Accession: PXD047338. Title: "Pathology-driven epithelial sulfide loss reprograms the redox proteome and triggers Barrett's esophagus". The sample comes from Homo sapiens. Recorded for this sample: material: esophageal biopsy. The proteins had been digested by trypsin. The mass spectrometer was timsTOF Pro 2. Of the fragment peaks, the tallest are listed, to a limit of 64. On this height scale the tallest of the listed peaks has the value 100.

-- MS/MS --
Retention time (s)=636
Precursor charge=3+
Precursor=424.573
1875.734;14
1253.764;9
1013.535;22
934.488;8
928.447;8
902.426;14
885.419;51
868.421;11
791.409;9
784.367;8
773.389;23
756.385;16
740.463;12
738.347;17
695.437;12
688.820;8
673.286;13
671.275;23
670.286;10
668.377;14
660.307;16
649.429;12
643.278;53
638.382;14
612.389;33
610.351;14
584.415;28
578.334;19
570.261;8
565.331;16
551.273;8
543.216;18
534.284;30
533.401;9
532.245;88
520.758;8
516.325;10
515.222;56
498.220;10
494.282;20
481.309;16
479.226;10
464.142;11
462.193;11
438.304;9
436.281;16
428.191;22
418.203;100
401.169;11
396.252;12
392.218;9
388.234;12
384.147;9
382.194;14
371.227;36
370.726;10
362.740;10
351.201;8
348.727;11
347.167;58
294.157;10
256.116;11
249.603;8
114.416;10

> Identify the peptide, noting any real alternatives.
* KIKELQNAGDR [0.99]

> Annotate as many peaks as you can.
347.167,y3
418.203,y4
532.245,y5
660.307,y6
773.389,y7
902.426,y8
740.463,b6
515.222,y5-NH3
643.278,y6-NH3
481.309,b4-H2O
371.227,int(IKE)

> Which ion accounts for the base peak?
You are looking at y4 at m/z 418.203, which corresponds to the last 4 residues (AGDR), charge 1+.

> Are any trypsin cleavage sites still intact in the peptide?
Missed cleavages: 2; C-terminal to K1 and K3.

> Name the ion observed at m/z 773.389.
The annotation at m/z 773.389 is y7, which stands for the last 7 residues (LQNAGDR), charge 1+.

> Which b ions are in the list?
b6.